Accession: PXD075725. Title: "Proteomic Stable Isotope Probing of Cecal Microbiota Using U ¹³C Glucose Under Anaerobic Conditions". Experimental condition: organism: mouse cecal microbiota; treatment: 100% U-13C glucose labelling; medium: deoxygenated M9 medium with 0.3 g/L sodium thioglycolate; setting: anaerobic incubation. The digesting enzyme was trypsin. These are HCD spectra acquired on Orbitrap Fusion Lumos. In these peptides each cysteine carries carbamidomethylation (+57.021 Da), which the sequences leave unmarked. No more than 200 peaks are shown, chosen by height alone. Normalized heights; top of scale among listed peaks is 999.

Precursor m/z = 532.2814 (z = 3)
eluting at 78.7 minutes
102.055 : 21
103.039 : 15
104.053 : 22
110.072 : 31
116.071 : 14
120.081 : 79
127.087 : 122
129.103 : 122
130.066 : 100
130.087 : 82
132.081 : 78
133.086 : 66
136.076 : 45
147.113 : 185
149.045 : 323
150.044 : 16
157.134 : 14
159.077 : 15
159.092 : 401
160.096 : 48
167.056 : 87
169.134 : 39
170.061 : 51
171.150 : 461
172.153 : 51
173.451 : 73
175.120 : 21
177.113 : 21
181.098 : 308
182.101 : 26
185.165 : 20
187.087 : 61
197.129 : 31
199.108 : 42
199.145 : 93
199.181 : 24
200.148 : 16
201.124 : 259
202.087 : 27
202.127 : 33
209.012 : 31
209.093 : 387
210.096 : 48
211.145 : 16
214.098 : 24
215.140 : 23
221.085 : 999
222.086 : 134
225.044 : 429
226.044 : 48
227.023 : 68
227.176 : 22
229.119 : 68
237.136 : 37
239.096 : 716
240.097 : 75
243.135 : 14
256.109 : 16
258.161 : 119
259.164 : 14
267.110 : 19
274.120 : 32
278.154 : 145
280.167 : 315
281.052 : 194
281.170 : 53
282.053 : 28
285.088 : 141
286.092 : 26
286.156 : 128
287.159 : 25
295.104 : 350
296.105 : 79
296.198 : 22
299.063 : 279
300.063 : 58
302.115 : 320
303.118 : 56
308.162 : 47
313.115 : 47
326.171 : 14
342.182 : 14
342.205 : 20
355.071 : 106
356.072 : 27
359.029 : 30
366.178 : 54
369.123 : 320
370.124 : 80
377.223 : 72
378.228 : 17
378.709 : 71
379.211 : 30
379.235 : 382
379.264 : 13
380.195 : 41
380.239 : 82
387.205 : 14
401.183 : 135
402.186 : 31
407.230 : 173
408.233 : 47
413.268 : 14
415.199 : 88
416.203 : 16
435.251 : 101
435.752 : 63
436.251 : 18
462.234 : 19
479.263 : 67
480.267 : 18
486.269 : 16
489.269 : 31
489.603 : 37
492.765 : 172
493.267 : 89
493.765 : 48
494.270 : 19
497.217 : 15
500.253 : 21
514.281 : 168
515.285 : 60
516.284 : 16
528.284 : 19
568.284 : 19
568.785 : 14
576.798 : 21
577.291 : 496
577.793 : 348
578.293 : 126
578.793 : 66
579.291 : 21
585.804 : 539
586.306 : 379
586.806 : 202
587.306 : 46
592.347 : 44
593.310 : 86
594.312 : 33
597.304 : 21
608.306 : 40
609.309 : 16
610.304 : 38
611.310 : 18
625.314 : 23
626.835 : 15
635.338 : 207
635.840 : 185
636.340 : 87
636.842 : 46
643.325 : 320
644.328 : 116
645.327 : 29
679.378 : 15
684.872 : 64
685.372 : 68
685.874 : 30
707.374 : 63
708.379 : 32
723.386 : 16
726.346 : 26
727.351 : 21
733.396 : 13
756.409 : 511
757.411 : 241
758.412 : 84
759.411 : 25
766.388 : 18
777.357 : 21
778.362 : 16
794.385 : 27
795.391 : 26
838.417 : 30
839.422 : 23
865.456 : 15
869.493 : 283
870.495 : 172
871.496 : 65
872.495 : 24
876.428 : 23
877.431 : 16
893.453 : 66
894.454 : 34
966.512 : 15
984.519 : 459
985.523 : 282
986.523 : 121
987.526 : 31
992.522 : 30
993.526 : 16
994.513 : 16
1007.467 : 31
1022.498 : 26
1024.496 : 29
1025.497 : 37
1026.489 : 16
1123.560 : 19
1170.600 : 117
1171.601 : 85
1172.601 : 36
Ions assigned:
* 147.113 = y1
* 278.154 = y2
* 377.223 = y3
* 514.281 = y4
* 643.325 = y5
* 756.409 = y6
* 378.709 = y6++
* 869.493 = y7
* 435.251 = y7++
* 984.519 = y8
* 492.765 = y8++
* 1170.600 = y9
* 585.804 = y9++
* 635.338 = y10++
* 684.872 = y11++
* 733.396 = y12++
* 489.269 = y12+++
* 326.171 = b3
* 726.346 = b6
* 129.103 = y1-H2O
* 130.087 = y1-NH3
* 625.314 = y5-H2O
* 966.512 = y8-H2O
* 576.798 = y9-H2O++
* 577.291 = y9-NH3++
* 209.093 = b2-H2O
* 308.162 = b3-H2O
* 407.230 = b4-H2O
* 593.310 = b5-H2O
* 102.055 = a1
* 199.108 = a2
* 296.198 = int(PVV)
* 342.205 = int(DIL)
* 366.178 = int(EHV)
* 380.195 = int(LEH)
* 401.183 = int(VWD)
* 415.199 = int(WDI)
* 479.263 = int(LEHV)
* 497.217 = int(EHVM)
* 500.253 = int(VVWD)
* 528.284 = int(WDIL)
* 597.304 = int(PVVWD)
* 104.053 = imm M
* 110.072 = imm H
* 159.092 = imm W
* 160.096 = imm W 13C
* 210.096 = b2-H2O 13C
* 378.228 = y3 13C
* 379.211 = y6++ 13C
* 402.186 = int(VWD) 13C
* 408.233 = b4-H2O 13C
* 416.203 = int(WDI) 13C
* 435.752 = y7++ 13C
* 436.251 = y7++ 13C2
* 480.267 = int(LEHV) 13C
* 489.603 = y12+++ 13C
* 493.267 = y8++ 13C
* 493.765 = y8++ 13C2
* 494.270 = y8++ 13C3
* 515.285 = y4 13C
* 516.284 = y4 13C2
* 577.793 = y9-NH3++ 13C
* 578.293 = y9-NH3++ 13C2
* 578.793 = y9-NH3++ 13C3
* 586.306 = y9++ 13C
* 586.806 = y9++ 13C2
* 587.306 = y9++ 13C3
* 594.312 = b5-H2O 13C
* 635.840 = y10++ 13C
* 636.340 = y10++ 13C2
* 636.842 = y10++ 13C3
* 644.328 = y5 13C
* 645.327 = y5 13C2
* 685.372 = y11++ 13C
* 685.874 = y11++ 13C2
* 727.351 = b6 13C
* 757.411 = y6 13C
* 758.412 = y6 13C2
* 759.411 = y6 13C3
* 870.495 = y7 13C
* 871.496 = y7 13C2
* 872.495 = y7 13C3
* 985.523 = y8 13C
* 986.523 = y8 13C2
* 987.526 = y8 13C3
* 1171.601 = y9 13C
* 1172.601 = y9 13C2
Suggested sequence: EPVVWDILEHVMK
ID confidence: very high
PTMs: none; Theoretical neutral mass: 1593.8225 Da; Share of listed intensity explained: 50%; Bonds covered: 12 of 12; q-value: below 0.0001; Measured neutral mass: 1593.822 Da; Order taken from the database: none